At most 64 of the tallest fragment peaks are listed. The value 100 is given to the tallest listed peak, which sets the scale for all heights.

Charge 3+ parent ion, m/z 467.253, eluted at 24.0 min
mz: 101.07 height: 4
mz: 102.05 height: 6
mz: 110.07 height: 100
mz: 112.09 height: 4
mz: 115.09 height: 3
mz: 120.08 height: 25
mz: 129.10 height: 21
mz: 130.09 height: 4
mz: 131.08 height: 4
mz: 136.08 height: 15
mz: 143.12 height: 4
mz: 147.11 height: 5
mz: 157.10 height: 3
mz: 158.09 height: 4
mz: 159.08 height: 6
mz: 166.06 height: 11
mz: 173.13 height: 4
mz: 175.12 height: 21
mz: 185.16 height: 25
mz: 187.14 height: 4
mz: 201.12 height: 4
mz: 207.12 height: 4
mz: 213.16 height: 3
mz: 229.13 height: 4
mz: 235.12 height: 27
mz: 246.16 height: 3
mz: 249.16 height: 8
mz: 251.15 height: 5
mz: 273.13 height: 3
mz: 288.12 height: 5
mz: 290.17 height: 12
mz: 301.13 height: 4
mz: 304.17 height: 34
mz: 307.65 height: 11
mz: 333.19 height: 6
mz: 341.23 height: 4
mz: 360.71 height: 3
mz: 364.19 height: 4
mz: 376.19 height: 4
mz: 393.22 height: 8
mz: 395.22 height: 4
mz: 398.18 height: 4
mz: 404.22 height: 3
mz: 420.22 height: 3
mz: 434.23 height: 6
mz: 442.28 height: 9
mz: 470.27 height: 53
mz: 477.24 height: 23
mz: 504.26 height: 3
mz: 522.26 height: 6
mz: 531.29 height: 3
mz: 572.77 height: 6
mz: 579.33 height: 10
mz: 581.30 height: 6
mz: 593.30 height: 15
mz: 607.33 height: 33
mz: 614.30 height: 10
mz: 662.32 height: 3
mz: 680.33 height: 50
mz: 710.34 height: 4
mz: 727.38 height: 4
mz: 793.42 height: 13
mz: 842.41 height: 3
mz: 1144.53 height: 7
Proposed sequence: RIAEHLSAEFAR (99%)
PTMs: none; Molecular formula: C61H98N20O18; Matched intensity: 63%; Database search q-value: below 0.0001; Source protein: Argininosuccinate synthase (PTTT1_LOCUS7083, A0A8J9SPG7); Location: 310-321; Protein's organism: Phaeodactylum tricornutum; Precursor neutral mass: 1398.737 Da; Residues the ladder does not order: R1-A3
Peaks accounted for: y1 at 175.12, y2 at 246.16, y3 at 393.22, y4 at 522.26, y5 at 593.30, y6 at 680.33, y7 at 793.42, b3 at 341.23, b4 at 470.27, b5 at 607.33, b5++ at 304.17, b6++ at 360.71, b7++ at 404.22, y1-NH3 at 158.09, y2-NH3 at 229.13, y3-NH3 at 376.19, y6-H2O at 662.32, b7-H2O++ at 395.22, a4 at 442.28, a5 at 579.33, int SA-CO at 131.08, int SA at 159.08, int LS-CO at 173.13, int LS at 201.12, int HL at 251.15, int SAE at 288.12, immonium E at 102.05, immonium H at 110.07, immonium R-NH3 at 112.09, immonium F at 120.08
Probably co-isolated: QTFGEKEFTSAR [z=3] - y3 at 333.19, y4 at 434.23, y5 at 581.30, y6 at 710.34

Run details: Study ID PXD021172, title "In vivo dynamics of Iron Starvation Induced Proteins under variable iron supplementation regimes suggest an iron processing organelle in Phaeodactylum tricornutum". Sample organism: Phaeodactylum tricornutum. The sample: material: cells. The proteins underwent trypsin digestion. The measurements were made on Q Exactive Plus.